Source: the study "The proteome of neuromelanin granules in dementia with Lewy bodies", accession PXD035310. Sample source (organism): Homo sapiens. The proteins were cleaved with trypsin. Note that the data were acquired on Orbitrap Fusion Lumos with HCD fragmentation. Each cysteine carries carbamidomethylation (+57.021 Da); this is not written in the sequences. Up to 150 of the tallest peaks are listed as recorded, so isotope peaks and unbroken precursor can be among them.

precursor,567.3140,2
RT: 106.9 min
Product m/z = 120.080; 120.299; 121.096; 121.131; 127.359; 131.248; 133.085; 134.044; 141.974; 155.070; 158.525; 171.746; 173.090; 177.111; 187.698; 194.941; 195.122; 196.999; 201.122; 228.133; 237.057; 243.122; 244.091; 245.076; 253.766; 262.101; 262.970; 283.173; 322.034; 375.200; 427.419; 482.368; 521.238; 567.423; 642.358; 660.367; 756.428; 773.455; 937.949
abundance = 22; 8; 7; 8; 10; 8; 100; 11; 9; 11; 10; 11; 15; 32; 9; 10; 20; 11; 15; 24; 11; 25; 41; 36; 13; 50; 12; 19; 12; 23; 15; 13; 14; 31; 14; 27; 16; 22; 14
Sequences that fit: {"TALINFLVQD": "very high, 99%"}
Modifications: none | Elemental formula: C52H84N12O16 | Mass error: +0.5 ppm | Stretches of unproven order: T1-A2, L3-F6
Annotation: 120.080 [Imm-F] | 134.044 [y1] | 173.090 [b2] | 244.091 [y2-H2O] | 245.076 [y2-NH3] | 262.101 [y2] | 375.200 [int(INF)] | 642.358 [b6-H2O] | 660.367 [b6] | 756.428 [b7-NH3] | 773.455 [b7]